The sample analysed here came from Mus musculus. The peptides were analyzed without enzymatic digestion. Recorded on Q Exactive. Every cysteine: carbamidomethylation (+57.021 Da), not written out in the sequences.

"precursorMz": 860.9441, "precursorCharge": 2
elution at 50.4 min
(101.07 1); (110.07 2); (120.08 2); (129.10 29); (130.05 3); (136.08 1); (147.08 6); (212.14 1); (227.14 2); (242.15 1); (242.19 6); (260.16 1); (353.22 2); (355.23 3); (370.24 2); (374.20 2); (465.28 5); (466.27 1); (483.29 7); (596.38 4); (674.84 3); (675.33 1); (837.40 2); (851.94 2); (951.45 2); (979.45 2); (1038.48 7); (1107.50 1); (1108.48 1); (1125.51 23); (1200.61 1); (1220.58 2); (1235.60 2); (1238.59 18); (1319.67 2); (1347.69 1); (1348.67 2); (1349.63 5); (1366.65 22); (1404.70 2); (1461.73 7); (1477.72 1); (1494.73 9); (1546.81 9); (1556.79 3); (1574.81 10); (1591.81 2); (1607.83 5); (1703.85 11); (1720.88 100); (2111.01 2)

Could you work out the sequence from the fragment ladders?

A neutral mass of 1719.874 Da follows from the precursor at m/z 860.9441 with charge 2+.

In the y series, reading runs from the C-terminus and begins at water plus a proton (19.018):
y1 147.08: +128.06 = Q
y2 260.16: +113.08 = L/I
y? 374.20: +114.04 = a gap consistent with N, or G + G
y? 837.40: +463.20 = a gap, left open
y? 951.45: +114.05 = N
y? 1038.48: +87.03 = S
y? 1125.51: +87.03 = S
y? 1238.59: +113.08 = L/I
y? 1366.65: +128.06 = Q
y? 1607.83: +241.18 = a gap that could be K + L/I
End of the y ladder to MH+: 113.05 = A with the terminal +42.01

Take a proton (1.007) as the start and read the b series from the N-terminus:
b? 227.14: +226.13 = a gap, left open
b? 355.23: +128.09 = K
b? 483.29: +128.06 = Q
b? 596.38: +113.09 = L/I
b? 1200.61: +604.23 = a gap, left open
b? 1347.69: +147.08 = F
b? 1404.70: +57.01 = G
b? 1461.73: +57.03 = G
b? 1574.81: +113.08 = L/I
From the last b ion up to MH+ less water: 128.06 = Q

Between the cleavages of b 227.14 and y 1607.83, by the precursor mass: 113.08 = L/I
Between the cleavages of b 1200.61 and y 837.40, by the precursor mass: 316.12 = a gap that could be C(+57.02) + R

Together the steps give [Acetyl]-ALKQLSSN[316.12]FGGLQ, with each open stretch written as its mass. Leu and Ile weigh the same, so both are written L.

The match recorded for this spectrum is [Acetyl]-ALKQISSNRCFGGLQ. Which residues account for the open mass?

- RC[Carbamidomethyl]: calculated 316.132, observed 316.12
Whole peptide: calculated 1719.873 Da, measured 1719.874.

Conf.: 0.99
Peak identities:
ion	m/z
immonium Q	101.07
immonium F	120.08
y1-NH3	130.05
y1	147.08
b2	227.14
y2-H2O	242.15
int(LK)	242.19
y2	260.16
b3	355.23
int(LKQ)	370.24
y4	374.20
b4-H2O	465.28
b4-NH3	466.27
b4	483.29
b5	596.38
y7	837.40
precursor-H2O^2	851.94
y8	951.45
y9	1038.48
y10-H2O	1107.50
y10-NH3	1108.48
y10	1125.51
b10	1200.61
y11-H2O	1220.58
y11	1238.59
b11	1347.69
y12-NH3	1349.63
y12	1366.65
b12	1404.70
b13	1461.73
y13-NH3	1477.72
a14	1546.81
b14-H2O	1556.79
b14	1574.81
y14	1607.83
precursor	1720.88